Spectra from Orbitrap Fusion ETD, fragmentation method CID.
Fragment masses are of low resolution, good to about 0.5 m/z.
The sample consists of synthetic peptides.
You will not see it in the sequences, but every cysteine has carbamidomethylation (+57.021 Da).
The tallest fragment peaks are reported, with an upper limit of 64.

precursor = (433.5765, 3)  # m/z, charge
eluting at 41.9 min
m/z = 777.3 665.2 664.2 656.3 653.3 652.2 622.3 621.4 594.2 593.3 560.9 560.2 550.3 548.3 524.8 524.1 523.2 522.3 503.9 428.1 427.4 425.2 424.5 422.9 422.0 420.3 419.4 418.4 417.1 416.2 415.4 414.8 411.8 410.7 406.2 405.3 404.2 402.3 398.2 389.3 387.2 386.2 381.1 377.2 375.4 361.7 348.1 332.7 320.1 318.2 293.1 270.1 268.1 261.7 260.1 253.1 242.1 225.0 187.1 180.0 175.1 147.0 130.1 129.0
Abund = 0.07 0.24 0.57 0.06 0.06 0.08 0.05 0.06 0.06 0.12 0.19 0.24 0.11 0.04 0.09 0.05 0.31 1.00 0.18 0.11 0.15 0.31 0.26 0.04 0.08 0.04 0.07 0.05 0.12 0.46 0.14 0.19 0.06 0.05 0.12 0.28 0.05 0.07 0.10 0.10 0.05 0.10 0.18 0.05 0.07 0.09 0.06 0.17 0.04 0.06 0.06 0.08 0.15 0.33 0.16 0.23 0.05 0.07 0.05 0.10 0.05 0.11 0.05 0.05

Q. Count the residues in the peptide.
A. Residues: 10.

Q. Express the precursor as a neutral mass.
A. 1297.708 Da [(m/z − 1.00728) × 3].

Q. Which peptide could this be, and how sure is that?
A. (ac)-HIWNALPHLR, 0.85

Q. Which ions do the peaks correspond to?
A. 147.0 [b2++]; 175.1 [y1]; 180.0 [b1]; 261.7 [y4++]; 293.1 [b2]; 318.2 [y5++]; 332.7 [b5++]; 389.3 [b6++]; 410.7 [y7++]; 425.2 [y3]; 503.9 [y8++]; 522.3 [y4]; 523.2 [y4 isotope]; 560.2 [y9++]; 593.3 [b4]; 594.2 [b4 isotope]; 664.2 [b5]; 665.2 [b5 isotope]; 777.3 [b6]